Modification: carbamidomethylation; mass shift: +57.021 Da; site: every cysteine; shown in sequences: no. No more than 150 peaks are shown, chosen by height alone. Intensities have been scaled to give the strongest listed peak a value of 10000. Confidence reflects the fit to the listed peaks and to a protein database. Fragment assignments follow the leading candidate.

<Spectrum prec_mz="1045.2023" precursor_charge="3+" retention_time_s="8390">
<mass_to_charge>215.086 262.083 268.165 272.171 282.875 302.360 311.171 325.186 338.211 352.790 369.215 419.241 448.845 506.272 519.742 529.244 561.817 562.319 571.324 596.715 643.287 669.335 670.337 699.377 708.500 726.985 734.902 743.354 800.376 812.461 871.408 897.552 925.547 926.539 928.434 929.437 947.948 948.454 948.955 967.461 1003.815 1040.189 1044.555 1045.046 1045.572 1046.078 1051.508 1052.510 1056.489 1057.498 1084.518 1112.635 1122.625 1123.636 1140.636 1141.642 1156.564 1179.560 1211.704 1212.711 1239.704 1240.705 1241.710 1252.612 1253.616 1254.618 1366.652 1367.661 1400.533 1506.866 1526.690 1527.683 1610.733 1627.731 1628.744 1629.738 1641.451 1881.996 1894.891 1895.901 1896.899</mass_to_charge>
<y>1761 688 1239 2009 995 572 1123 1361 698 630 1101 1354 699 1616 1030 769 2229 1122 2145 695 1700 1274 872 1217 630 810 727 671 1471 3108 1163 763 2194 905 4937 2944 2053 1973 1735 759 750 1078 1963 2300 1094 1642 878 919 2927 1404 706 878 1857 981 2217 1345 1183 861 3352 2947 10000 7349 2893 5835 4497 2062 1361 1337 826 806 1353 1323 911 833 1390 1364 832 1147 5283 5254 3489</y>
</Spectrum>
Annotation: 272.171 [y_2], 419.241 [y_3], 506.272 [y_4], 669.335 [y_5], 800.376 [y_6], 871.408 [y_7], 928.434 [y_8], 1056.489 [y_9], 1252.612 [y_11], 1366.652 [y_12], 1526.690 [y_13], 1627.731 [y_14], 1894.891 [y_17], 947.948 [y_17++], 571.324 [b_5], 699.377 [b_6], 812.461 [b_7], 925.547 [b_8], 1140.636 [b_10], 1239.704 [b_11], 1506.866 [b_14], 1881.996 [b_17], 519.742 [y_9-H2O++], 1122.625 [b_10-H2O], 561.817 [b_10-H2O++], 897.552 [a_8], 1112.635 [a_10], 1211.704 [a_11], 268.165 [internal PGI], 311.171 [internal NPV], 325.186 [internal PVQ], 369.215 [internal PGIT], 529.244 [internal PGITC], 643.287 [internal PGITCN], 562.319 [b_10-H2O++ 13C], 670.337 [y_5 13C], 929.437 [y_8 13C], 948.454 [y_17++ 13C], 948.955 [y_17++ 13C2], 1057.498 [y_9 13C], 1123.636 [b_10-H2O 13C], 1141.642 [b_10 13C], 1212.711 [a_11 13C], 1240.705 [b_11 13C], 1241.710 [b_11 13C2], 1253.616 [y_11 13C], 1254.618 [y_11 13C2], 1367.661 [y_12 13C], 1527.683 [y_13 13C], 1628.744 [y_14 13C], 1629.738 [y_14 13C2], 1895.901 [y_17 13C], 1896.899 [y_17 13C2]
Ranking:
  ARLTEQILNTVPGITCNPVQGAMYSFPR (confidence 0.99)
Mods: only the fixed ones; Calculated mass: 3132.5849 Da; Mass error: +0.1 ppm; Intensity explained: 82%; Cleavages seen: 18 of 27; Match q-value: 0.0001; Precursor neutral mass: 3132.585 Da; Order not shown by the fragments: A1-E5, N9-T10, P12-I14, P18-V19, P27-R28

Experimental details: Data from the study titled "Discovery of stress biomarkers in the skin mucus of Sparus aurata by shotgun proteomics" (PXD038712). The material is from Sparus aurata. The sample: material: skin mucus; treatment: hypoxia. The protein sample was treated with trypsin for digestion. The experiment used Q Exactive as its mass spectrometer.